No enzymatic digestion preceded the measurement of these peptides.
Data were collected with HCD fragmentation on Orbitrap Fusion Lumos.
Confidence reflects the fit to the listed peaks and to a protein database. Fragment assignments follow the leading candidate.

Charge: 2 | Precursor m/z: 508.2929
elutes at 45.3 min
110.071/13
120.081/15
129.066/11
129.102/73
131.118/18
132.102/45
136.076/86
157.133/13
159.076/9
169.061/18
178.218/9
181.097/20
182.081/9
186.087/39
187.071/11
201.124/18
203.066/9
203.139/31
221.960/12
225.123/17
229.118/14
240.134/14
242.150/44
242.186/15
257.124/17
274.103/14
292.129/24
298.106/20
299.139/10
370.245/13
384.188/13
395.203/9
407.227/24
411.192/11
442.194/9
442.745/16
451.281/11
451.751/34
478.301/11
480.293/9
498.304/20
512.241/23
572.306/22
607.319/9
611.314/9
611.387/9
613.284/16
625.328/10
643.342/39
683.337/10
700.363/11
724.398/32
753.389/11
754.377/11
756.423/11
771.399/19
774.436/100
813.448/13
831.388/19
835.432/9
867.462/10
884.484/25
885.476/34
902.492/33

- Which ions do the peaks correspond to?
  132.102 (y1+ +I) | 203.139 (y2+ +A) | 774.436 (y7+) | 902.492 (y8+ +Q) | 451.751 (y8++) | 242.150 (b2+ +IQ) | 370.245 (b3+ +K) | 498.304 (b4+ +Q) | 611.387 (b5+ +L) | 813.448 (b7+ +SD) | 407.227 (b7++) | 884.484 (b8+ +A) | 442.745 (b8++) | 756.423 (y7-H2O+) | 885.476 (y8-NH3+) | 225.123 (b2-NH3+) | 480.293 (b4-H2O+) | 867.462 (b8-NH3+) | 274.103 (int. SDA)

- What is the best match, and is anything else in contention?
  IQKQLSDAI
Match confidence: 0.95
Other contenders: none